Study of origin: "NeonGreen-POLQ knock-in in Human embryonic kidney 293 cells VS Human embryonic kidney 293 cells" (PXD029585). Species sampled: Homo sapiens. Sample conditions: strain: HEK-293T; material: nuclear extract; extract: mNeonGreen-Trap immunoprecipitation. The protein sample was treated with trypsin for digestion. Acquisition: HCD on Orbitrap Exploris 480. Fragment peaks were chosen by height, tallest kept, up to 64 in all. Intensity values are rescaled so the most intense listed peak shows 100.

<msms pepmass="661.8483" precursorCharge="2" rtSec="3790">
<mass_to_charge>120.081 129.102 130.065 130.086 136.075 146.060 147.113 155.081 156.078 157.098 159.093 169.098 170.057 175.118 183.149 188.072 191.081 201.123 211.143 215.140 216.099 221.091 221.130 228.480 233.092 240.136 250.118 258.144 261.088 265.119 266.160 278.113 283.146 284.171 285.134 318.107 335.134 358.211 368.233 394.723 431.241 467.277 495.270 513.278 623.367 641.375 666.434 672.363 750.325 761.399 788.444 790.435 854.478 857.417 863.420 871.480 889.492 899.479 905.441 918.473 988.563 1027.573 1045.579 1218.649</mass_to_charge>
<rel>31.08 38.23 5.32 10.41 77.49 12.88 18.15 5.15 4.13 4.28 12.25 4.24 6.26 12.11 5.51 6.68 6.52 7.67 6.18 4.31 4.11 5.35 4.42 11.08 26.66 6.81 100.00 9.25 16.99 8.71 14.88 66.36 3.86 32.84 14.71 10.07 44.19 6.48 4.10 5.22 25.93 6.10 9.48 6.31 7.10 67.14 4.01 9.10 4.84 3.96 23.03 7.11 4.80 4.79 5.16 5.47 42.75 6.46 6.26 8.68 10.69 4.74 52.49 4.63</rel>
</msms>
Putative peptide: NYGVTFPIFHK
Match confidence: 0.99
Modified residues: none
Molecular formula: C65H91N15O15
Mass error: +0.1 ppm
Bonds covered: 8 of 10
From protein: Probable glutathione peroxidase 8 (GPX8, Q8TED1)
Residues: 129-139
Taxon: Homo sapiens
Observed mass: 1321.682 Da
Order taken from the database: N1-Y2, P7-I8
Interpreted peaks: 120.08 F immonium, 129.10 y1-H2O, 130.09 y1-NH3, 136.08 Y immonium, 147.11 y1, 157.10 int. GV, 183.15 int. PI-CO, 201.12 int. VT, 211.14 int. PI, 221.09 int. YG, 240.14 int. GVT-H2O, 250.12 a2, 258.14 int. GVT, 261.09 b2-NH3, 266.16 y2-H2O, 278.11 b2, 284.17 y2, 285.13 int. FH, 318.11 b3-NH3, 335.13 b3, 358.21 int. FPI, 394.72 y6(2+), 431.24 y3, 495.27 int. PIFH, 641.38 y5, 788.44 y6, 871.48 y7-H2O, 889.49 y7, 988.56 y8, 1027.57 y9-H2O, 1045.58 y9